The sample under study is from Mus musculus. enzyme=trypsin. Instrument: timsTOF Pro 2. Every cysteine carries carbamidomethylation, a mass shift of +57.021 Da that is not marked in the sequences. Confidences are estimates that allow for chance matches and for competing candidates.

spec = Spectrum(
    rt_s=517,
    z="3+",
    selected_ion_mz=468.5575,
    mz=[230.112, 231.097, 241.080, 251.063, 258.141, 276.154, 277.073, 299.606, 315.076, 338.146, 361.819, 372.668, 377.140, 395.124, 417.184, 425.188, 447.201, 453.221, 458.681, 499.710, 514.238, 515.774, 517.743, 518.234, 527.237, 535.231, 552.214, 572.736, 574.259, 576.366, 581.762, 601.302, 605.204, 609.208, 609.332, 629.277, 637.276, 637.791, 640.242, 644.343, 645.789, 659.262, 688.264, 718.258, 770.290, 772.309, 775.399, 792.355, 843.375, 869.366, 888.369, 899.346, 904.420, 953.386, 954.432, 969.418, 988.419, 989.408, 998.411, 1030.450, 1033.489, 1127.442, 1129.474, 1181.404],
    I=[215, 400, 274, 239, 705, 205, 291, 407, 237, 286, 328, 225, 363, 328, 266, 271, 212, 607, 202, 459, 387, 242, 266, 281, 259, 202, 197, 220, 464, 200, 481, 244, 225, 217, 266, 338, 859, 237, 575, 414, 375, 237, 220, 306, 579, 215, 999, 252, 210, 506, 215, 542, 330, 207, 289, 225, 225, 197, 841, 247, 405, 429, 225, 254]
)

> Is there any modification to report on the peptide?
No modifications to list.

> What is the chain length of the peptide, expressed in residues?
The peptide has 11 residues.

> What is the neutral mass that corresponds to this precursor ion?
Multiplying (m/z − 1.00728) by 3 gives a neutral mass of 1402.651 Da.

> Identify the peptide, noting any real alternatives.
1. LQEEEDREVEK (0.99)

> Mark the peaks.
{"y2": 276.15, "y6": 775.40, "y7": 904.42, "y8": 1033.49, "y9^2+": 581.76, "y10^2+": 645.79, "b5": 629.28, "y2-H2O": 258.14, "y10-NH3^2+": 637.28}

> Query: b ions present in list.
b5.